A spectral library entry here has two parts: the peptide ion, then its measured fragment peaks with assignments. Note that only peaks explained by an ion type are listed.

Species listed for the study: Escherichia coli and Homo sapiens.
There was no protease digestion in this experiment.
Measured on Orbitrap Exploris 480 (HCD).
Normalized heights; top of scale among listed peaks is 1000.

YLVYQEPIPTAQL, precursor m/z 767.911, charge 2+
132.102 ... 182 <y1> | 136.076 ... 1000 <imm Y> | 242.151 ... 363 <y2-18> | 243.134 ... 255 <y2-17> | 249.161 ... 243 <a2> | 252.135 ... 146 <PTA-18 internal> | 260.161 ... 132 <y2> | 270.146 ... 98 <PTA internal>
277.155 ... 312 <b2> | 314.173 ... 91 <y3-17> | 376.225 ... 134 <b3> | 398.204 ... 280 <PTAQ internal> | 421.172 ... 128 <YQE internal> | 511.287 ... 77 <y5-18> | 512.274 ... 117 <y5-17> | 529.299 ... 531 <y5>
667.352 ... 94 <b5> | 739.441 ... 89 <y7> | 759.398 ... 73 <prec-17^2+> | 796.392 ... 174 <b6> | 865.445 ... 76 <a7> | 893.443 ... 112 <b7> | 1006.525 ... 149 <b8>
Match probability: 99%

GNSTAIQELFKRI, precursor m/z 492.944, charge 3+
120.081 ... 458 <imm F> | 132.102 ... 67 <y1> | 144.077 ... 65 <a2> | 145.097 ... 61 <TA-28 internal> | 155.045 ... 479 <b2-17> | 157.134 ... 404 <AI-28 internal> | 161.092 ... 102 <ST-28 internal> | 171.077 ... 152 <ST-18 internal>
172.072 ... 609 <b2> | 173.092 ... 116 <TA internal> | 185.129 ... 133 <AI internal> | 189.087 ... 82 <ST internal> | 200.140 ... 54 <y3-17^2+> | 233.165 ... 266 <LF-28 internal> | 241.094 ... 79 <b3-18> | 242.078 ... 120 <b3-17>
242.114 ... 278 <STA-18 internal> | 242.150 ... 123 <IQ internal> | 258.109 ... 163 <QE internal> | 259.105 ... 99 <b3> | 260.125 ... 125 <STA internal> | 261.160 ... 402 <LF internal> | 288.204 ... 148 <y2> | 313.187 ... 84 <AIQ internal>
338.730 ... 54 <y5^2+> | 343.123 ... 52 <b4-17> | 371.192 ... 71 <IQE internal> | 416.299 ... 188 <y3> | 442.231 ... 64 <AIQE internal> | 458.275 ... 237 <y7-18^2+> | 458.770 ... 404 <y7-17^2+> | 467.280 ... 366 <y7^2+>
523.822 ... 534 <y8^2+> | 559.341 ... 759 <y9^2+> | 563.367 ... 566 <y4> | 609.865 ... 291 <y10^2+> | 644.373 ... 62 <y11-18^2+> | 653.381 ... 339 <y11^2+> | 676.453 ... 463 <y5> | 805.494 ... 798 <y6>
915.548 ... 62 <y7-18> | 916.529 ... 185 <y7-17> | 933.552 ... 1000 <y7> | 1046.636 ... 186 <y8> | 1117.678 ... 100 <y9>
Match probability: 99%

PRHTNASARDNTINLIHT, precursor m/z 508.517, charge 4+
110.071 ... 1000 <imm H> | 120.066 ... 120 <y1> | 239.114 ... 359 <y2-18> | 242.150 ... 161 <y4^2+> | 246.637 ... 82 <b4^2+> | 254.161 ... 123 <b2> | 257.124 ... 626 <y2> | 294.654 ... 75 <b5-18^2+>
303.658 ... 201 <b5^2+> | 339.177 ... 105 <b6^2+> | 352.197 ... 79 <y3-18> | 370.208 ... 98 <y3> | 391.222 ... 120 <b3> | 441.217 ... 77 <b12^3+> | 504.015 ... 68 <prec-18^4+> | 516.927 ... 125 <b14^3+>
579.324 ... 100 <y5-18> | 590.304 ... 74 <y10-17^2+> | 597.335 ... 292 <y5> | 610.799 ... 180 <b11^2+> | 652.313 ... 223 <b12-18^2+> | 652.814 ... 261 <b12-17^2+> | 661.322 ... 498 <b12^2+> | 677.857 ... 67 <y12^2+>
678.359 ... 76 <y12^2+ isotope> | 704.368 ... 151 <y13-18^2+> | 717.861 ... 166 <b13^2+> | 761.392 ... 82 <y14-18^2+> | 774.885 ... 571 <b14^2+> | 831.422 ... 235 <b15^2+>
Match probability: 99%

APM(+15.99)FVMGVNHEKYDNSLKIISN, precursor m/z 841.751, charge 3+
110.071 ... 600 <imm H> | 120.081 ... 455 <imm F> | 133.061 ... 370 <y1> | 136.076 ... 673 <imm Y> | 141.102 ... 795 <a2> | 169.098 ... 676 <b2> | 203.067 ... 279 <y2-17> | 220.093 ... 1000 <y2>
316.130 ... 280 <b3> | 333.176 ... 306 <y3> | 435.208 ... 352 <a4> | 463.198 ... 481 <b4> | 534.276 ... 348 <a5> | 562.270 ... 476 <b5> | 574.357 ... 310 <y5> | 836.071 ... 318 <prec-17^3+>
836.402 ... 584 <prec-17^3+ isotope> | 915.978 ... 335 <y16^2+> | 972.492 ... 279 <y17-18^2+> | 981.485 ... 579 <y17^2+> | 981.989 ... 994 <y17^2+ isotope> | 1003.524 ... 266 <y9> | 1031.021 ... 376 <y18^2+> | 1031.519 ... 527 <y18^2+ isotope>
1096.043 ... 380 <b19^2+> | 1104.563 ... 724 <y19^2+> | 1166.602 ... 276 <y10>
Match probability: 99%

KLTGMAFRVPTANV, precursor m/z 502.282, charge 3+
118.086 ... 648 <y1> | 120.081 ... 531 <imm F> | 215.102 ... 323 <y2-17> | 224.176 ... 149 <b2-18> | 225.160 ... 99 <b2-17> | 232.129 ... 366 <y2> | 242.186 ... 354 <b2> | 343.234 ... 113 <b3>
384.189 ... 75 <PTAN internal> | 400.257 ... 203 <b4> | 453.255 ... 391 <b8^2+> | 494.279 ... 76 <b9-17^2+> | 531.296 ... 282 <b5> | 551.320 ... 134 <b10^2+> | 572.805 ... 145 <y11-18^2+> | 592.834 ... 970 <b11-18^2+>
601.840 ... 1000 <b11^2+> | 628.352 ... 219 <b12-18^2+> | 637.359 ... 548 <b12^2+> | 685.368 ... 92 <b13-18^2+> | 685.873 ... 206 <b13-17^2+> | 694.379 ... 528 <b13^2+> | 694.876 ... 631 <b13^2+ isotope> | 886.487 ... 93 <y8-17>
888.476 ... 74 <b8-17> | 905.507 ... 76 <b8>
Match probability: 99%